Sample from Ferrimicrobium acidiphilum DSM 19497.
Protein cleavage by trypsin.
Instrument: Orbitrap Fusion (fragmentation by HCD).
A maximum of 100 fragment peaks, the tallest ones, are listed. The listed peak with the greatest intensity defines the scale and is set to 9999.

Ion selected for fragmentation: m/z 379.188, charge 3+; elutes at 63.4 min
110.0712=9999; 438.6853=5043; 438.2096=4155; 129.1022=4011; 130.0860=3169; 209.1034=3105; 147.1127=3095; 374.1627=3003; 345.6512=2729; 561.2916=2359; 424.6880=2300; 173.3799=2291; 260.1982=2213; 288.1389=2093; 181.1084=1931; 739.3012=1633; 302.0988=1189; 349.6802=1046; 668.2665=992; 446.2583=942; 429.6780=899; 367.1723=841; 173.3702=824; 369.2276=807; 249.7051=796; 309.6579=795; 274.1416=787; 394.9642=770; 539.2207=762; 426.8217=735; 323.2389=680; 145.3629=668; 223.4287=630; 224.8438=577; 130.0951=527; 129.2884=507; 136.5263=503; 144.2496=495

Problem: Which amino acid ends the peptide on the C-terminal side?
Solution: It is lysine (K).

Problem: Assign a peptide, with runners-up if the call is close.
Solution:
1. HATGAHDGEIK (near certain, 99%)

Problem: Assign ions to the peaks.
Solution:
mz,ion
110.0712,H immonium
129.1022,y1-H2O
130.0860,y1-NH3
147.1127,y1
181.1084,a2
209.1034,b2
260.1982,y2
288.1389,b6^2+
302.0988,DGE internal
345.6512,b7^2+
349.6802,y6^2+
367.1723,b4
374.1627,b8^2+
429.6780,b9-H2O^2+
438.2096,b5
438.6853,b9^2+
446.2583,y4
561.2916,y5

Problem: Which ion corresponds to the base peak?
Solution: Assignment for m/z 110.0712: H immonium, i.e. the immonium ion of histidine.

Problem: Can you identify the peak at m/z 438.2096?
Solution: The ion at m/z 438.2096 is b5, corresponding to the first 5 residues (HATGA), charge 1+.

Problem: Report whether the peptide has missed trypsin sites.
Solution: No site was missed.